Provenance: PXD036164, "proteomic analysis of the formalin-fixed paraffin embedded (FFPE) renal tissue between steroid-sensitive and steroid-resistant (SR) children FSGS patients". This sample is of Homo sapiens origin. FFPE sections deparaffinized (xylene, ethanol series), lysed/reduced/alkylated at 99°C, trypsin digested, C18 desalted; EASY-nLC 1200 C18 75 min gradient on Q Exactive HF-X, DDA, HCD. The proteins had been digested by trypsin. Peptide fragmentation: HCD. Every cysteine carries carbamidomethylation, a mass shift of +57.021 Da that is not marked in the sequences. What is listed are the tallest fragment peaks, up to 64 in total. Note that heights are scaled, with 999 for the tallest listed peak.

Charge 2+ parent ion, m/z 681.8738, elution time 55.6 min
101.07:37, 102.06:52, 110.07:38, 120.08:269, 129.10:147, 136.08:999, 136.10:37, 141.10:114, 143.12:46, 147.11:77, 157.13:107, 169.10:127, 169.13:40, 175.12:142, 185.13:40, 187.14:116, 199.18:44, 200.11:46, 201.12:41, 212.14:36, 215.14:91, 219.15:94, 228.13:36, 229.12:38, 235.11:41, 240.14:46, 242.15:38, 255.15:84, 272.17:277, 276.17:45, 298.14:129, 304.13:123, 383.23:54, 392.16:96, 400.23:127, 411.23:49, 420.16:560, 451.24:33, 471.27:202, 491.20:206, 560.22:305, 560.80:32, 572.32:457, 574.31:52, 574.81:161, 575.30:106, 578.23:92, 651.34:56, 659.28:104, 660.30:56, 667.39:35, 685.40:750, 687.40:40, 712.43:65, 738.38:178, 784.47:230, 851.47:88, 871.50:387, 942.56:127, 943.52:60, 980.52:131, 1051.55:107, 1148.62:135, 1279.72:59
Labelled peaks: 102.06: imm(E); 120.08: imm(F); 175.12: y1; 187.14: a2; 215.14: b2; 383.23: b4; 451.24: y3; 574.81: y10 2+; 651.34: y5; 738.38: y6; 851.47: y7; 980.52: y8; 1051.55: y9; 1148.62: y10
Putative peptide: ITPAEISSLFER
Assignment confidence: firm
PTMs: none
Elemental formula: C61H99N15O20
Theoretical neutral mass: 1361.7191 Da
Precursor mass error: +10.2 ppm
Source protein: SH3 and multiple ankyrin repeat domains protein 3 (SHANK3, Q9BYB0)
Order not shown by the fragments: I1-T2, S8-L9, F10-E11